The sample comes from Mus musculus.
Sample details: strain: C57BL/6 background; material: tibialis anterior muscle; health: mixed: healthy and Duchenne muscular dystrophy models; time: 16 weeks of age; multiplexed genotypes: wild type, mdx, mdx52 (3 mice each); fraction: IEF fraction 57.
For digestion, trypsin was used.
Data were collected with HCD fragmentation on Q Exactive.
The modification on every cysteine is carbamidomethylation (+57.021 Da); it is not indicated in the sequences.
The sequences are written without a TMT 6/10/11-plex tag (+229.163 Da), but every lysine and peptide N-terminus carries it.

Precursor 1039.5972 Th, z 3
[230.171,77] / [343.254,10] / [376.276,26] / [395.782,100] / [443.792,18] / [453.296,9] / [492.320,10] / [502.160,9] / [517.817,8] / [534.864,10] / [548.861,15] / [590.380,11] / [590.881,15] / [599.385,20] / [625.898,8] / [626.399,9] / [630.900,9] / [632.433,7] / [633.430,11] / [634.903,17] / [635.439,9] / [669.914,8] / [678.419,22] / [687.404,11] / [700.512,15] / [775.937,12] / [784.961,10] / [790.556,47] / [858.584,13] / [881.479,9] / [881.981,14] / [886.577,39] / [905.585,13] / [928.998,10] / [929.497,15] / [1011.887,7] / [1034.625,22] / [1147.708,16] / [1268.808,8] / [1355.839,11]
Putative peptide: LKGEPLTASPDCEIIEDGKK [very strong, 99%]
Mods: only the fixed ones | Elemental formula: C126[13C]16H238N28[15N]4O42S | Calculated monoisotopic mass: 3115.7610 Da | Mass error: +2.8 ppm | Cleavages seen: 14 of 19 | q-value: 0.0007 | From protein: Titin (Ttn, A2ASS6) | Position in protein: 13574-13593 | Organism: Mus musculus | Order not shown by the fragments: G3-E4, P10-E13, G18-K19
Matched peaks: [(230.171, "whole tag"), (343.254, "b1"), (376.276, "y1"), (395.782, "y3++"), (443.792, "b4++"), (453.296, "y4++"), (492.320, "b5++"), (502.160, "int(PDCE)"), (517.817, "y5++"), (548.861, "b6++"), (590.380, "b7-H2O++"), (590.881, "b7-H2O++ isotope"), (599.385, "b7++"), (625.898, "b8-H2O++"), (626.399, "b8-H2O++ isotope"), (630.900, "y7++"), (634.903, "b8++"), (678.419, "b9++"), (700.512, "b2"), (790.556, "y3"), (858.584, "a4"), (881.479, "y11++"), (881.981, "y11++ isotope"), (886.577, "b4"), (905.585, "y4"), (928.998, "b13++"), (929.497, "b13++ isotope"), (1034.625, "y5"), (1147.708, "y6"), (1268.808, "b8"), (1355.839, "b9")]